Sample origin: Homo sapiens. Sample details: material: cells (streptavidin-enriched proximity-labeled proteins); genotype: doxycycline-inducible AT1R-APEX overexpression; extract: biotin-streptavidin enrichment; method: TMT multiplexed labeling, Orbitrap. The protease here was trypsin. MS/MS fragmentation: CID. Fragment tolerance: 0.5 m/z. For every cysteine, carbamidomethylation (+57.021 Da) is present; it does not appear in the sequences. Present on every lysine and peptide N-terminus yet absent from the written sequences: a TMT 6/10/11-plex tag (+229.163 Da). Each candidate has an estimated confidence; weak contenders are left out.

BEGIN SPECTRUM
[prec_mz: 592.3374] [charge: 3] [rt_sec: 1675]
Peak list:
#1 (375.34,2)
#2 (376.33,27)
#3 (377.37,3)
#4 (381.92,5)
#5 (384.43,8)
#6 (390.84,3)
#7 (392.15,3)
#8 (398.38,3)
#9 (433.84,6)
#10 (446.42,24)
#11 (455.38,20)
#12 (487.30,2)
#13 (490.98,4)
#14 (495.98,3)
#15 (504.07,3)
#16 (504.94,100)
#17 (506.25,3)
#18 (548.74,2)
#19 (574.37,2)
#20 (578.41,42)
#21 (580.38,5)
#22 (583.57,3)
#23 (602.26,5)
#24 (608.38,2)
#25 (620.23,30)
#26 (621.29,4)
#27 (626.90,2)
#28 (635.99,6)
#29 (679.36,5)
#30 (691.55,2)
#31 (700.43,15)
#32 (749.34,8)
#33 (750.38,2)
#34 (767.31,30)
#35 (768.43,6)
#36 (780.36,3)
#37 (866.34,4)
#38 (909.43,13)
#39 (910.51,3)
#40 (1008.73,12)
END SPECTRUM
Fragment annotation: 376.33 -> y1 | 620.23 -> y3 | 767.31 -> y4 | 866.34 -> y5 | 433.84 -> y5²⁺ | 608.38 -> b4 | 679.36 -> b5 | 780.36 -> b6 | 390.84 -> b6²⁺ | 909.43 -> b7 | 455.38 -> b7²⁺ | 1008.73 -> b8 | 504.94 -> b8²⁺ | 578.41 -> b9²⁺ | 635.99 -> b10²⁺ | 700.43 -> b11²⁺ | 487.30 -> y2-H2O | 602.26 -> y3-H2O | 749.34 -> y4-H2O | 446.42 -> b7-H2O²⁺ | 377.37 -> y1 13C | 621.29 -> y3 13C | 750.38 -> y4-H2O 13C | 768.43 -> y4 13C | 910.51 -> b7 13C
Peptide call: PAPLATEVFDEK - 99%
Molecular formula: C76[13C]8H133N15[15N]2O24
Error: -0.8 ppm
Taxon: Homo sapiens
Residues whose order the peaks leave open: P1-L4